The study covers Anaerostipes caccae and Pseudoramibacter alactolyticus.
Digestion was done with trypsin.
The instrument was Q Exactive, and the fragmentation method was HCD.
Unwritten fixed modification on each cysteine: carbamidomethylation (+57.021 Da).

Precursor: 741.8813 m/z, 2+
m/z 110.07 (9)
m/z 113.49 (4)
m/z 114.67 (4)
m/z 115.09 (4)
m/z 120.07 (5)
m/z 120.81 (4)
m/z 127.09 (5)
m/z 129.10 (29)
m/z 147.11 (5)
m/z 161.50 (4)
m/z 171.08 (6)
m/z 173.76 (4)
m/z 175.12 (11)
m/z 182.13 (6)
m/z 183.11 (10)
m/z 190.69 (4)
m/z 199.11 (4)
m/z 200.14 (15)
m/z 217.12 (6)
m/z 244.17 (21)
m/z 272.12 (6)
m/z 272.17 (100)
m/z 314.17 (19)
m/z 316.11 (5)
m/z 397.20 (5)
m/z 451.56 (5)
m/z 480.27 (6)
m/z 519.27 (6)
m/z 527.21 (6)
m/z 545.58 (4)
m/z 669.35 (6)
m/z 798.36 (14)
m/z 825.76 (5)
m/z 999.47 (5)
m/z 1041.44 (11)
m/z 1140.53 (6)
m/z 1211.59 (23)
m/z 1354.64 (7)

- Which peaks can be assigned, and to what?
  175.12 y1, 272.17 y2, 798.36 y7, 1140.53 y10, 1354.64 y12, 1211.59 b11, 527.21 int(PEAND)

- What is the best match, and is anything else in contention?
  KTLVENPEANDPR (confident)

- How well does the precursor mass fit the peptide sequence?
  Theoretical m/z = 741.8810, thus error = +0.4 ppm.